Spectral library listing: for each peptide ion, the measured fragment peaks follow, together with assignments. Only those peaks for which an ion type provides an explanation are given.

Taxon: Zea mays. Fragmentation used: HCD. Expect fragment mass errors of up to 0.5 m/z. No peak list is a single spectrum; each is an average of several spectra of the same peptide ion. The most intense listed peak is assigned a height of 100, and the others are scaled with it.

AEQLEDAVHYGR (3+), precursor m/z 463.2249
	(532.38 100) "y4"
	(173.13 72) "a2"
	(395.29 64) "y3"
	(817.46 50) "y7"
	(266.74 43) "y4++"
	(585.59 42) "y10-H2O++"
	(946.53 41) "y8"
	(702.45 41) "y6"
	(631.42 34) "y5"
	(201.16 28) "b2"
	(232.22 25) "y2"
	(409.45 24) "y7++"
	(473.83 23) "y8++"
	(316.28 22) "y5++ or y8+++"
	(533.33 19) "y4 M+1"
	(530.46 18) "y9++"
	(351.69 18) "y6++"
	(214.19 16) "y2-H2O"
	(175.12 14) "y1"
	(818.46 13) "y7 M+1"
	(947.50 12) "y8 M+1"
	(301.23 9) "a3"
	(396.23 9) "y3 M+1"
	(703.45 8) "y6 M+1"
	(632.39 8) "y5 M+1"
	(515.34 8) "y4-NH3"
	(329.21 8) "b3"
	(1059.57 8) "y9"
	(928.51 7) "y8-H2O"
	(378.25 5) "y3-NH3"
	(273.17 5) "y7+++"
	(400.34 5) "y7-H2O++"
	(136.06 4) "Imm-Y"
	(497.38 4) "b9++"
Certainty: near certain, 99%

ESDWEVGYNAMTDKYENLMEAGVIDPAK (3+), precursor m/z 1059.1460
	(315.30 100) "y3"
	(1215.97 63) "y22++"
	(159.14 37) "Imm-W"
	(1265.48 36) "y23++"
	(1030.62 29) "y10"
	(699.54 27) "y7"
	(899.61 27) "y9"
	(770.56 27) "y8"
	(500.27 24) "b4-H2O"
	(430.34 24) "y4"
	(629.37 18) "b5-H2O or y12++"
	(647.33 18) "b5"
	(1105.90 18) "y20++"
	(1031.62 17) "y10 M+1"
	(1257.72 17) "y12"
	(543.39 16) "y5"
	(332.23 16) "b3"
	(147.21 15) "y1"
	(1330.00 15) "y24++"
	(518.30 15) "b4"
	(1187.42 14) "y21++"
	(314.23 14) "b3-H2O"
	(1386.82 13) "y13"
	(1549.82 13) "y14"
	(490.28 12) "a4"
	(700.51 12) "y7 M+1"
	(1550.90 12) "y14 M+1"
	(1143.62 12) "y11"
	(900.55 11) "y9 M+1"
	(771.59 10) "y8 M+1"
	(1258.72 9) "y12 M+1"
	(501.24 8) "b4-H2O M+1"
	(218.23 8) "y2"
	(746.42 8) "b6"
	(136.03 8) "Imm-Y"
	(1387.77 8) "y13 M+1"
	(728.37 8) "b6-H2O"
	(881.55 7) "y9-H2O"
	(1144.63 7) "y11 M+1"
	(199.11 7) "b2-H2O"
	(648.37 7) "b5 M+1"
	(839.69 7) "y15++"
Certainty: near certain, 99%